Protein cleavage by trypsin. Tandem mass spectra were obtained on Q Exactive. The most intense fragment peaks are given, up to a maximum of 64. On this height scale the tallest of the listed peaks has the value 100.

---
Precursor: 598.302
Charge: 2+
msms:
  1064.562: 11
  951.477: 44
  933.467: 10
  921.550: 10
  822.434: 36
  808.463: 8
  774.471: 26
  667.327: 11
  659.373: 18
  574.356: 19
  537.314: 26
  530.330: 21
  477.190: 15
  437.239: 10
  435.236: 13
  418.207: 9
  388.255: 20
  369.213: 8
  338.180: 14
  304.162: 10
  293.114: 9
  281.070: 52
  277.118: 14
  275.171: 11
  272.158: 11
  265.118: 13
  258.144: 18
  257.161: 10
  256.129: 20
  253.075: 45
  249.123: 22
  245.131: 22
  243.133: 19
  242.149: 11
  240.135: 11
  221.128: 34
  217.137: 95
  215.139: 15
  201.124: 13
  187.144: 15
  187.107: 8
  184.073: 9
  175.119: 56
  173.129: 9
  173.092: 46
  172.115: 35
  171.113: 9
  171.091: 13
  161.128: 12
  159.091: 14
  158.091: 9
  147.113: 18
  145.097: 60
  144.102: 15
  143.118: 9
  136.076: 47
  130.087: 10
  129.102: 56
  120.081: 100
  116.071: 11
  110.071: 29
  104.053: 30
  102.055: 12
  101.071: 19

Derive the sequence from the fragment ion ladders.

At charge 2+, a precursor m/z of 598.302 gives a neutral mass of 1194.589 Da.

Reading from the C-terminal end, the y series starts at water plus a proton (19.018):
y1 175.119: +156.101 = R
y2 304.162: +129.043 = E
y4 530.330: +226.168 = perhaps L/I + L/I
y5 659.373: +129.043 = E
y6 822.434: +163.061 = Y
y7 951.477: +129.043 = E
y8 1064.562: +113.085 = L/I
Interval from the last y ion to the full peptide (MH+): 131.03 = M

Reading, N- to C-terminus: MLEYE{226.168}ER (unresolved stretches are given as masses). Read L as L or I.

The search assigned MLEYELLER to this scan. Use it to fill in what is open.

The gap of 226.168 is LL, calculated 226.168.
Calculated mass 1194.595 Da; observed 1194.589 Da.

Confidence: 99%
Identified fragments:
- imm(E), 102.055
- imm(M), 104.053
- imm(Y), 136.076
- y1-NH3, 158.091
- y1, 175.119
- a2, 217.137
- b2, 245.131
- y2, 304.162
- y4, 530.330
- y5, 659.373
- y6, 822.434
- y7-H2O, 933.467
- y7, 951.477
- y8, 1064.562